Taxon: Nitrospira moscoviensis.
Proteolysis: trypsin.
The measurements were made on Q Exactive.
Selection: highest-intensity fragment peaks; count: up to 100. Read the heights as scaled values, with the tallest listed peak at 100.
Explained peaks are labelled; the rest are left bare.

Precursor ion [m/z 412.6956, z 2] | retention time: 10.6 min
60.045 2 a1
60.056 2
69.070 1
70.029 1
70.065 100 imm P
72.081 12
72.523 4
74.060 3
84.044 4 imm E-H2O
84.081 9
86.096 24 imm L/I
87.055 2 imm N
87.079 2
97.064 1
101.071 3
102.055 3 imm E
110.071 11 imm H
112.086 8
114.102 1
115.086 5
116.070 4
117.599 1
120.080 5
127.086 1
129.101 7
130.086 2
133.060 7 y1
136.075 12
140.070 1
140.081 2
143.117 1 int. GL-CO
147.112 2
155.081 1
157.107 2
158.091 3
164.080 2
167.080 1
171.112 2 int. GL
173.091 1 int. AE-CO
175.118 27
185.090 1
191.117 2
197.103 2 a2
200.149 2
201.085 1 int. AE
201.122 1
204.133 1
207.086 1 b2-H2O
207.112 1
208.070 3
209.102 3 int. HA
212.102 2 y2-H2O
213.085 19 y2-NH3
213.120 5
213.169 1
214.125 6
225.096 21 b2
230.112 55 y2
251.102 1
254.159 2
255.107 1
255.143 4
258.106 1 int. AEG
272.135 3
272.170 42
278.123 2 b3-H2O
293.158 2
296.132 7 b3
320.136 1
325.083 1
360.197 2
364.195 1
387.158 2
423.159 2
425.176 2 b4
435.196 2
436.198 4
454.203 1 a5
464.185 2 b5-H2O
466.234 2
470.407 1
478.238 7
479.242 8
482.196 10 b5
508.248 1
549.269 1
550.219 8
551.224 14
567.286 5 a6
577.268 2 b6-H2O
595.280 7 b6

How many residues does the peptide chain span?
Peptide length = 8 residues.

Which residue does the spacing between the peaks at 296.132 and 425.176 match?
Observed difference: 129.044. Matching residue: glutamate (E). Residue mass: 129.043.

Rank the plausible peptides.
SHAEGLPN
P(correct): 99%
Alternative assignments: none in contention

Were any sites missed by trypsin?
No, none.

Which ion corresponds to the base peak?
The peak at m/z 70.065 comes from imm P, that is, the immonium ion of proline.

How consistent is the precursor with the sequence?
Compared with the calculated m/z (412.6985), the error amounts to -7.0 ppm.